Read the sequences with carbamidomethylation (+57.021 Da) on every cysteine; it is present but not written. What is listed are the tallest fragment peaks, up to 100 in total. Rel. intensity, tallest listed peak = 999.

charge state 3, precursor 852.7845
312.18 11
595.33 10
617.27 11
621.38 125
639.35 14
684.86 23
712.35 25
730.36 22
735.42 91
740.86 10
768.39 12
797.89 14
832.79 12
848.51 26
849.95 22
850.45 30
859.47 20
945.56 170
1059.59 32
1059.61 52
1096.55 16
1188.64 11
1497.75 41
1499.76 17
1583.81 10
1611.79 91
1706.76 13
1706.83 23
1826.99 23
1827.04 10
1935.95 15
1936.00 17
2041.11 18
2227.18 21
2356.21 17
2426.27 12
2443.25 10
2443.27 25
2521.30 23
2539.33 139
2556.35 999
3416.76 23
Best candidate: LSEGETIKPVENAENPLNPVIHR - very strong, 99%
Mods: none
Theoretical neutral mass: 2555.3344 Da
Precursor mass error: -1.1 ppm
Share of listed intensity explained: 83%
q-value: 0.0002
Protein match: Adenylate kinase 9 (Ak9, G3UYQ4)
Protein positions: 1339-1361
Precursor neutral mass: 2555.332 Da
Residues the ladder does not order: G4-E5, P9-A13, P19-I21, H22-R23
Peak assignments: 312.18 = y2, 617.27 = b6, 621.38 = y5, 684.86 = b13^2+, 712.35 = b7-H2O, 730.36 = b7, 735.42 = y6, 740.86 = b14-NH3^2+, 797.89 = b15-NH3^2+, 848.51 = y7, 849.95 = y15^2+, 850.45 = y15^2+ isotope, 945.56 = y8, 1059.61 = y9, 1188.64 = y10, 1497.75 = b14, 1583.81 = y14-H2O, 1611.79 = b15, 1826.99 = y16, 1935.95 = b18, 2041.11 = y18, 2227.18 = y20, 2356.21 = y21, 2426.27 = y22-NH3, 2443.27 = y22, 2556.35 = p

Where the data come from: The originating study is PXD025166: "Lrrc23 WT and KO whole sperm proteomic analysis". Source species: Mus musculus. Protein cleavage by trypsin. MS instrument: timsTOF Pro.